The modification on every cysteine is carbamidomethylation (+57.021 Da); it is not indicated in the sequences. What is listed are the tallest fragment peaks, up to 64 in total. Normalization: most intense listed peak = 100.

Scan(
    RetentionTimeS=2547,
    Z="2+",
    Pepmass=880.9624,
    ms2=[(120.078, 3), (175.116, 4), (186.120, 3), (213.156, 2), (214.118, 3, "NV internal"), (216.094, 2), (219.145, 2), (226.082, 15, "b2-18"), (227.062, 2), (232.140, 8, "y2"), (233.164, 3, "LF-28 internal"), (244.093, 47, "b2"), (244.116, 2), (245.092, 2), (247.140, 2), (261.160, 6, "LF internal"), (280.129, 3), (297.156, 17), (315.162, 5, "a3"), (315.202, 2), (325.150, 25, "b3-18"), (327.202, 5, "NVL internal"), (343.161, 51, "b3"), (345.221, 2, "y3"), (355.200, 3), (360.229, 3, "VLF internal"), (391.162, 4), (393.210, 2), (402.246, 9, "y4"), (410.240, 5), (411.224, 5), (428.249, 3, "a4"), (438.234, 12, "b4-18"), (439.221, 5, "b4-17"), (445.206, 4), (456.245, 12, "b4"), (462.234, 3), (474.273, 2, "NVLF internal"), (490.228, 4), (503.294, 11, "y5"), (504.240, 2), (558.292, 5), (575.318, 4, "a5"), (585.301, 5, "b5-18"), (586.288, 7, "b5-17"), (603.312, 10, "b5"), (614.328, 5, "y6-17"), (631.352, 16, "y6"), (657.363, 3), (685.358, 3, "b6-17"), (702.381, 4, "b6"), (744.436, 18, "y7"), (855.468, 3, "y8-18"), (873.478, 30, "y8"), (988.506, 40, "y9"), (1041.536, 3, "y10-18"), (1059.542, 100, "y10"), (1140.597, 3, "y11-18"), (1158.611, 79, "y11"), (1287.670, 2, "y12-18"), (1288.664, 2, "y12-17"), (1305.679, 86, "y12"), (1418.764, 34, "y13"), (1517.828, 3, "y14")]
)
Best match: ENVLFVADEIQTGLGR [0.99]
PTMs: none | Intensity explained: 89% | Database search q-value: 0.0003

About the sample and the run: The protein sample was treated with trypsin for digestion. Spectra from Q Exactive HF, fragmentation method HCD.